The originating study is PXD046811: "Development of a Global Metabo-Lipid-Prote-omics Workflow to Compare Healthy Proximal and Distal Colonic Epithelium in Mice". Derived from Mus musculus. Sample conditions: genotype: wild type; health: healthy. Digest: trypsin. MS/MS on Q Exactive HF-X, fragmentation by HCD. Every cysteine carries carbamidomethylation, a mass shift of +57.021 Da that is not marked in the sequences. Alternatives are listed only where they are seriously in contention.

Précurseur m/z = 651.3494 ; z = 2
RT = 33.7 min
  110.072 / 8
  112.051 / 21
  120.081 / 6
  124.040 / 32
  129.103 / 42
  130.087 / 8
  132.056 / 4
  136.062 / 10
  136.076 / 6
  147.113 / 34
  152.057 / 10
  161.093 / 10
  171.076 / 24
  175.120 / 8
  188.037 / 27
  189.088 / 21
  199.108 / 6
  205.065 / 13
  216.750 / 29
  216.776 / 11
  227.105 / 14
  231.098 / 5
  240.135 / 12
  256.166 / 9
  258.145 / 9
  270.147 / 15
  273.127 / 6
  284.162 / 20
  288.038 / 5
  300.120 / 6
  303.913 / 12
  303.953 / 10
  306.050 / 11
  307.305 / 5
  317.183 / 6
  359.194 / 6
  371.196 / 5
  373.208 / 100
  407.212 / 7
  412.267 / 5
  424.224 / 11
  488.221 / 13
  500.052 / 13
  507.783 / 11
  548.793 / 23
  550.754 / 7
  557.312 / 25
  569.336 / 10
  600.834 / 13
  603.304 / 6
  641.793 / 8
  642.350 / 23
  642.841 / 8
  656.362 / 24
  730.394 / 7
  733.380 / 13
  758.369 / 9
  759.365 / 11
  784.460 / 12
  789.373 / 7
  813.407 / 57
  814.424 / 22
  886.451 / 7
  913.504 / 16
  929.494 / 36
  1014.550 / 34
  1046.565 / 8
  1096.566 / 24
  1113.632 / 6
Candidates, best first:
- TSVTEKSPVPEK (confidence 0.99)
Chemical formula: C56H96N14O21
Calculated monoisotopic mass: 1300.6874 Da
Precursor mass error: -2.5 ppm
Backbone bonds with an ion: 9 of 11
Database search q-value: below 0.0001
Annotation: 129.103 -> y1-H2O+, 130.087 -> y1-NH3+, 147.113 -> y1+, 161.093 -> a2+, 171.076 -> b2-H2O+, 189.088 -> b2+, 199.108 -> int. PE-CO, 227.105 -> int. PE, 231.098 -> int. TE, 258.145 -> y2-H2O+, 270.147 -> b3-H2O+, 284.162 -> int. SPV, 359.194 -> int. TEK, 371.196 -> b4-H2O+, 373.208 -> y3+, 507.783 -> y9++, 548.793 -> y10-NH3++, 557.312 -> y10++, 569.336 -> y5+, 600.834 -> y11++, 642.350 -> prec-H2O++, 642.841 -> prec-NH3++, 656.362 -> y6+, 733.380 -> b7+, 784.460 -> y7+, 813.407 -> b8-NH3+, 913.504 -> y8+, 929.494 -> b9+, 1014.550 -> y9+, 1113.632 -> y10+